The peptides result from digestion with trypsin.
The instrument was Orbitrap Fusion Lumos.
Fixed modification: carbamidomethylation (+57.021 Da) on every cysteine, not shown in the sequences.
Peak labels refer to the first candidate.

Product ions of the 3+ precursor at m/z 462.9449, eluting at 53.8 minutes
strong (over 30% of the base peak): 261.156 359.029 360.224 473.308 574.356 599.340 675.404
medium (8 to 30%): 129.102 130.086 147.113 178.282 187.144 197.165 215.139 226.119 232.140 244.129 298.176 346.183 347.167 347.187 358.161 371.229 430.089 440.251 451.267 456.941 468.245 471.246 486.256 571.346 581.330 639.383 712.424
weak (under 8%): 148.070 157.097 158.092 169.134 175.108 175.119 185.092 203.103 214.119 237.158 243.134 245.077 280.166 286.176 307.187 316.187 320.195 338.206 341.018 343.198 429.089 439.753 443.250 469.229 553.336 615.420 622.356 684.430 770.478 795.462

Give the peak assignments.
  599.340 b5
  360.224 y3
  261.156 y2
  675.404 y6
  473.308 y4
  574.356 y5
  486.256 b4
  129.102 y1-H2O
  712.424 b6
  358.161 int LED
  571.346 a5
  187.144 int LT-CO
  215.139 int LT
  298.176 int LTT-H2O
  147.113 y1
  468.245 b4-H2O
  371.229 b3
  244.129 y2-NH3
  581.330 b5-H2O
  130.086 y1-NH3
  471.246 int LEDI
  456.941 p-H2O^3+
  203.103 int TT
  316.187 int LTT
  770.478 y7-H2O
  175.108 int TT-CO
  185.092 int TT-H2O
  245.077 int ED
  469.229 b4-NH3
  343.198 y3-NH3
  684.430 a6
  338.206 y6^2+
  237.158 y4^2+
  243.134 int LE
  443.250 int DILT
  214.119 int VN
  795.462 b7-H2O

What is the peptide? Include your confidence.
* KLEDILTTIVNK [very high]

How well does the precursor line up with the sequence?
Theoretical m/z = 462.9449, thus error = -0.1 ppm.